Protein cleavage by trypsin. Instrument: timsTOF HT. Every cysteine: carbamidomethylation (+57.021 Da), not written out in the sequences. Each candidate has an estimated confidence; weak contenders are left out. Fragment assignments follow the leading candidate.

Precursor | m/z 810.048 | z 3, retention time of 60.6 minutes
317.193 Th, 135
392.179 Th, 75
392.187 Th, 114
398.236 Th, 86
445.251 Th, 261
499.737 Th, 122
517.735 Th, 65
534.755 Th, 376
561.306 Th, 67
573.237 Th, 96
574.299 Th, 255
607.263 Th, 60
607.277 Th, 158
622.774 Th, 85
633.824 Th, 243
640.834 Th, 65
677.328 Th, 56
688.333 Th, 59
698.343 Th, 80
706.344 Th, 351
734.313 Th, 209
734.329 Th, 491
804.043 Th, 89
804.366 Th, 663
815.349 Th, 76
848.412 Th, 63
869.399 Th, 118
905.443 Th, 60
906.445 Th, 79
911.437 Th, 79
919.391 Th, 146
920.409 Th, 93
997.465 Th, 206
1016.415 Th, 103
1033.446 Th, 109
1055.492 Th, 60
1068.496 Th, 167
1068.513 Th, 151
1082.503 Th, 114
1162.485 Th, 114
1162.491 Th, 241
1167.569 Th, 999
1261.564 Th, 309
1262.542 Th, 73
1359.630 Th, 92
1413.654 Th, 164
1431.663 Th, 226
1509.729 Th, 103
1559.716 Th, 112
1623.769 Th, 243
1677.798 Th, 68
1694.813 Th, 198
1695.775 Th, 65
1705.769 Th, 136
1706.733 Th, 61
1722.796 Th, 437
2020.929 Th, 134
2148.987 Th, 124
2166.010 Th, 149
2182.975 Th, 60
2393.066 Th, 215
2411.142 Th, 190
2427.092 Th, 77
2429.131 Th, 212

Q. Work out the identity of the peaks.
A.
317.19: y3 +AAR
445.25: y4 +Q
574.30: y5 +E
734.33: y6 +C
919.39: y8 +NA
1033.45: y9 +N
1162.49: y10 +E
1261.56: y11 +V
1431.66: y13 +AV
1559.72: y14 +Q
1722.80: y15 +Y
911.44: y16++ +V
2166.01: y19 +ESQ
392.18: b3 +YVE
607.28: b5 +SQ
706.34: b6 +V
869.40: b7 +Y
997.47: b8 +Q
1068.50: b9 +A
1167.57: b10 +V
1509.73: b13 +VEN
1623.77: b14 +N
1694.81: b15 +A
2182.98: b19
1016.42: y9-NH3
573.24: y10-NH3++
622.77: y11-NH3++
1413.65: y13-H2O
1705.77: y15-NH3
2148.99: y19-NH3
688.33: b6-H2O
1677.80: b15-NH3
804.04: p-H2O+++
804.37: p-NH3+++

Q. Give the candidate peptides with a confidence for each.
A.
1. YVESQVYQAVVENNACEQAAR, confident

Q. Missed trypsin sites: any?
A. Zero.